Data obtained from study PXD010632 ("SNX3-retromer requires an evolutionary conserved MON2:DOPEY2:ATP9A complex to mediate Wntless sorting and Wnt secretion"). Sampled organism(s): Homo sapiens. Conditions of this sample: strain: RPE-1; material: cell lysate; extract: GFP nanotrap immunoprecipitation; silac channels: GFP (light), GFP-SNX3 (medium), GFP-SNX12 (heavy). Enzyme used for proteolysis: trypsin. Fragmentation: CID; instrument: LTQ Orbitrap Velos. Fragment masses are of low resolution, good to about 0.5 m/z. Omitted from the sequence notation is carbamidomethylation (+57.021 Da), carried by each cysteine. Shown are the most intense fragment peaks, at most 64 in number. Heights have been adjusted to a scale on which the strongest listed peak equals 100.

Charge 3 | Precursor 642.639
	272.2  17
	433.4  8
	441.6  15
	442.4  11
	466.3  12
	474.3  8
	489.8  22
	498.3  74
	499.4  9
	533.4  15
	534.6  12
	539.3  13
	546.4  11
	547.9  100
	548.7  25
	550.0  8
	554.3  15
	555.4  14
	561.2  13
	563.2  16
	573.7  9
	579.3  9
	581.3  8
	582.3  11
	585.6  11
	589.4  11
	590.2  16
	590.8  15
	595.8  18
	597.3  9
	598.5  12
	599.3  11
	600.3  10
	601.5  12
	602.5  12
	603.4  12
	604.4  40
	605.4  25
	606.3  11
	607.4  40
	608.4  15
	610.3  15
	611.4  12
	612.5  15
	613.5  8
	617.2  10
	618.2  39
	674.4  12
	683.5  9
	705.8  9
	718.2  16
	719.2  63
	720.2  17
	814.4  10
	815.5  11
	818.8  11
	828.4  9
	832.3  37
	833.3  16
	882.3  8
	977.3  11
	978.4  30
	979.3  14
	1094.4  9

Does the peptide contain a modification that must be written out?
Yes, specifically a heavy SILAC label on R17.

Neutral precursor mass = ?
Computed: 1924.895 Da. Method: (m/z − 1.00728) × 3.

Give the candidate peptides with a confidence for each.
{"YNHSHDQLVLTGSSDSR(+10)": 0.99}

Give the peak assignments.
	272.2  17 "y2"
	433.4  8 "unassigned"
	441.6  15 "b7 2+"
	442.4  11 "unassigned"
	466.3  12 "y9 2+"
	474.3  8 "y4"
	489.8  22 "unassigned"
	498.3  74 "b8 2+"
	499.4  9 "unassigned"
	533.4  15 "unassigned"
	534.6  12 "unassigned"
	539.3  13 "unassigned"
	546.4  11 "unassigned"
	547.9  100 "b9 2+"
	548.7  25 "unassigned"
	550.0  8 "unassigned"
	554.3  15 "unassigned"
	555.4  14 "unassigned"
	561.2  13 "y5"
	563.2  16 "unassigned"
	573.7  9 "unassigned"
	579.3  9 "unassigned"
	581.3  8 "b16 3+"
	582.3  11 "unassigned"
	585.6  11 "unassigned"
	589.4  11 "unassigned"
	590.2  16 "unassigned"
	590.8  15 "unassigned"
	595.8  18 "unassigned"
	597.3  9 "unassigned"
	598.5  12 "unassigned"
	599.3  11 "unassigned"
	600.3  10 "unassigned"
	601.5  12 "unassigned"
	602.5  12 "unassigned"
	603.4  12 "unassigned"
	604.4  40 "b10 2+"
	605.4  25 "unassigned"
	606.3  11 "unassigned"
	607.4  40 "unassigned"
	608.4  15 "unassigned"
	610.3  15 "unassigned"
	611.4  12 "unassigned"
	612.5  15 "unassigned"
	613.5  8 "unassigned"
	617.2  10 "unassigned"
	618.2  39 "y6"
	674.4  12 "unassigned"
	683.5  9 "b12 2+"
	705.8  9 "unassigned"
	718.2  16 "unassigned"
	719.2  63 "y7"
	720.2  17 "y7 isotope"
	814.4  10 "unassigned"
	815.5  11 "unassigned"
	818.8  11 "unassigned"
	828.4  9 "unassigned"
	832.3  37 "y8"
	833.3  16 "y8 isotope"
	882.3  8 "b7"
	977.3  11 "unassigned"
	978.4  30 "unassigned"
	979.3  14 "unassigned"
	1094.4  9 "b9"

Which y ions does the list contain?
y2, y4, y5, y6, y7, y8 and y9.

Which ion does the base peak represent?
At m/z 547.9 the ion is b9 2+, which denotes the first 9 residues (YNHSHDQLV), charge 2+.